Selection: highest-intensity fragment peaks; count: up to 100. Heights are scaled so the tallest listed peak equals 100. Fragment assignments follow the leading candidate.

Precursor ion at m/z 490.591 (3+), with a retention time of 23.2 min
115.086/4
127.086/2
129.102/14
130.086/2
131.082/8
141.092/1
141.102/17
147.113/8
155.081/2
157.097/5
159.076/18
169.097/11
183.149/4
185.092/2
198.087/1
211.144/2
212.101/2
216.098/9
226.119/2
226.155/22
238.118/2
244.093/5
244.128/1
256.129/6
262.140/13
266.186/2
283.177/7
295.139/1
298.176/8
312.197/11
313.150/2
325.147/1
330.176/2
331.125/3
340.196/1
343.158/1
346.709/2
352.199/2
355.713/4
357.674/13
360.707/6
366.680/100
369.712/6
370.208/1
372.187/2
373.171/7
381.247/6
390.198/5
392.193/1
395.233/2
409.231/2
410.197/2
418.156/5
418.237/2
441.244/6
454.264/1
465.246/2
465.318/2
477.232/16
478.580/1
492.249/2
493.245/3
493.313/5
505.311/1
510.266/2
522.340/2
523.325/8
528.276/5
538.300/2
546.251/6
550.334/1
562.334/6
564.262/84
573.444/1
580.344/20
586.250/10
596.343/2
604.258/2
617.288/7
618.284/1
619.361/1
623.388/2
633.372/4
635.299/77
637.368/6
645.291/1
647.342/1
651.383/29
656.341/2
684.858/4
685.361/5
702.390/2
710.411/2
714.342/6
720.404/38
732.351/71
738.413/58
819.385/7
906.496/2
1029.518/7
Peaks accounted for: [(127.09, "internal-GP-CO"), (129.10, "y1-H2O"), (130.09, "y1-NH3"), (131.08, "a2"), (141.10, "internal-PA-CO"), (147.11, "y1"), (155.08, "internal-GP"), (157.10, "internal-SP-CO"), (159.08, "b2"), (169.10, "internal-PA"), (183.15, "internal-PL-CO"), (185.09, "internal-SP"), (198.09, "b3-H2O"), (211.14, "internal-PL"), (212.10, "internal-GGP"), (216.10, "b3"), (226.16, "internal-PK"), (238.12, "internal-SPA-H2O"), (244.09, "internal-QD"), (244.13, "y2-H2O"), (256.13, "internal-SPA"), (262.14, "y2"), (283.18, "internal-GPK"), (295.14, "b4-H2O"), (298.18, "internal-PLS"), (313.15, "b4"), (331.13, "internal-SQD"), (340.20, "internal-GGPK"), (357.67, "y7-H2O++"), (360.71, "b8-H2O++"), (366.68, "y7++"), (369.71, "b8++"), (372.19, "y3-H2O"), (373.17, "y3-NH3"), (390.20, "y3"), (409.23, "b9-H2O++"), (410.20, "y8++"), (418.16, "internal-SSQD"), (418.24, "b9++"), (441.24, "b5"), (477.23, "y4"), (523.33, "internal-PKPLS"), (538.30, "b6"), (546.25, "y5-H2O"), (564.26, "y5"), (586.25, "internal-PASSQD"), (617.29, "y6-H2O"), (623.39, "a7"), (633.37, "b7-H2O"), (635.30, "y6"), (647.34, "y13-H2O++"), (651.38, "b7"), (684.86, "y14++"), (685.36, "y14++ isotope"), (714.34, "y7-H2O"), (720.40, "b8-H2O"), (732.35, "y7"), (738.41, "b8"), (819.39, "y8"), (906.50, "b10"), (1029.52, "y10")]
Plausible peptides:
  TGGPKPLSPASSQDK - 0.99
Modified residues: none; Intensity explained: 87%; Protein: Signal-transducing adaptor protein 2 (STAP2, Q9UGK3); Species: Homo sapiens; Stretches of unproven order: none

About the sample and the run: Sample: Homo sapiens. Ion dissociation was performed by HCD.